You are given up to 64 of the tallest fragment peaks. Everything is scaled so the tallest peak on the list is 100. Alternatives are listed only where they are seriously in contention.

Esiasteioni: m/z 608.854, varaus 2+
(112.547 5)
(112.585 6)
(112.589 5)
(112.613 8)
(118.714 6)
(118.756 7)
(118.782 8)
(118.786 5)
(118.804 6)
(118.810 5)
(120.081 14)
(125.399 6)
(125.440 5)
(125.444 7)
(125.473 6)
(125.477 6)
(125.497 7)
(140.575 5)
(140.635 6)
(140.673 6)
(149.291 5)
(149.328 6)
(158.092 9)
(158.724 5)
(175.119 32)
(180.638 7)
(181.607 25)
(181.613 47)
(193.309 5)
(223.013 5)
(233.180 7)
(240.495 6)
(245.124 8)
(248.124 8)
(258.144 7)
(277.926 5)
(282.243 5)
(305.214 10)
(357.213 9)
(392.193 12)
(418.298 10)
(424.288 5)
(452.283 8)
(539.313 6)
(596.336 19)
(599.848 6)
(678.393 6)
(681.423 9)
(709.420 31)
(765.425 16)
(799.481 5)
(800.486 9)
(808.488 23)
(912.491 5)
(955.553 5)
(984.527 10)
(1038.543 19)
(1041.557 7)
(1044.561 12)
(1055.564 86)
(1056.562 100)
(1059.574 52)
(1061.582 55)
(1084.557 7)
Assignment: [+304.2071]-FSGIVFSR
Confidence in the match: near certain
Elemental formula: C51[13C]7H90N12[15N]2O14; Intensity explained: 27%; Cleavages seen: 7 of 7; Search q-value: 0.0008; Taxon: Homo sapiens
Peaks accounted for: y1 175.12, b4 709.42, b5 808.49, b3 596.34, y7 765.43, immonium F 120.08, y3-NH3 392.19, intact tag 305.21, a4 681.42, y1-NH3 158.09, int(SGIV) 357.21, y2-NH3 245.12, b1 452.28, int(SGI) 258.14, b2 539.31, precursor-H2O²⁺ 599.85, y6 678.39, a1 424.29, b6 955.55

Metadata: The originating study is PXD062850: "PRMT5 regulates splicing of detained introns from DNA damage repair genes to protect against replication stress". The sample comes from Homo sapiens. The sample: material: Merkel cell carcinoma cells. The enzyme used for digestion was trypsin. MS instrument: Orbitrap Eclipse | fragmentation: HCD.